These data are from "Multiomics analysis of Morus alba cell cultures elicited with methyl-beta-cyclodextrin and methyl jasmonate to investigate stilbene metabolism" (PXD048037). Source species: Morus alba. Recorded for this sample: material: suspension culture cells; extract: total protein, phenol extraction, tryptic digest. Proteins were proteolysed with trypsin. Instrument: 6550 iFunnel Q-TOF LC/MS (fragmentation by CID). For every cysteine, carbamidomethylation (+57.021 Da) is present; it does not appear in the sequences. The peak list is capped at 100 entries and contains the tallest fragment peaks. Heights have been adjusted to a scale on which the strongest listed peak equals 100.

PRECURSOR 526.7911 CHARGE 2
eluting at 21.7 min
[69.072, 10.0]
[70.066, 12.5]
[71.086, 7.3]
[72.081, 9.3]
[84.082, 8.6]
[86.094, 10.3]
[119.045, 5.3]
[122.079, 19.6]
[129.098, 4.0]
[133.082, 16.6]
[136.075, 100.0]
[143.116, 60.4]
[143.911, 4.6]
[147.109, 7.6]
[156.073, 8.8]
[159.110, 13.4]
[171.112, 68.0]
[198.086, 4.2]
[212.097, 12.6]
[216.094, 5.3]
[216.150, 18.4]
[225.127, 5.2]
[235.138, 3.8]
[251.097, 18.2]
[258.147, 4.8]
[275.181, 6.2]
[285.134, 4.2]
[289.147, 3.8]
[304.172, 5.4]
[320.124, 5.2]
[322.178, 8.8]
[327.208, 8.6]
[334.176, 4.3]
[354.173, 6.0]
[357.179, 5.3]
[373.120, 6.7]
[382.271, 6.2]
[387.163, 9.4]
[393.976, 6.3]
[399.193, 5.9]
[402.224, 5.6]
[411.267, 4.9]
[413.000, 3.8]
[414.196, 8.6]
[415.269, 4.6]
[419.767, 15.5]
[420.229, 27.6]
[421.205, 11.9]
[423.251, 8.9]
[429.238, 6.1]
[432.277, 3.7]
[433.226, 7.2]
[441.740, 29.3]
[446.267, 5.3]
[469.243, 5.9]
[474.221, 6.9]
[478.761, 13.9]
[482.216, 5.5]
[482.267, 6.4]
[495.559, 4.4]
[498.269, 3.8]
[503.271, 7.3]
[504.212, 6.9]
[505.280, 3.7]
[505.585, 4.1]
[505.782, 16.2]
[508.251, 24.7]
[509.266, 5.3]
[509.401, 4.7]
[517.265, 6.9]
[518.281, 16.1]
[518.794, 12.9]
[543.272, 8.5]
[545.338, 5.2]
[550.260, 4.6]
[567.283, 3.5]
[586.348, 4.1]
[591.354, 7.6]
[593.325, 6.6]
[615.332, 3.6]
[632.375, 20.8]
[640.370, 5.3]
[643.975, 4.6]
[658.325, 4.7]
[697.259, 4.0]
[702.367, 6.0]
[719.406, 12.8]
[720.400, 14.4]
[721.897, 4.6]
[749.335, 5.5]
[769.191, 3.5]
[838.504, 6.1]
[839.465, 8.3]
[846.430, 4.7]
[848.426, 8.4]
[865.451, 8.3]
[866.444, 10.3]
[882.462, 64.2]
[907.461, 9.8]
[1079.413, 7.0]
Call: AVYSSVK[+43.0058]GAK [0.70] / AVYSSVKGAK[+43.0058] [0.20]
Localization is not certain.
From protein: Polyadenylate-binding protein RBP45 (L484_017833, W9QQ20)
Location: 188-197
Observed mass: 1051.568 Da
Ion assignments, assuming the first: 72.08: immonium V, 136.08: immonium Y, 143.12: a(2), 171.11: b(2), 258.15: y(3)-NH3, 334.18: b(3), 421.21: b(4), 429.24: y(4)-NH3, 433.23: y(8)-NH3++, 441.74: y(8)++, 446.27: y(4), 482.27: y(9)-H2O++, 518.28: precursor-NH3++, 545.34: y(5), 632.38: y(6), 702.37: y(7)-NH3, 719.41: y(7), 865.45: y(8)-NH3, 882.46: y(8)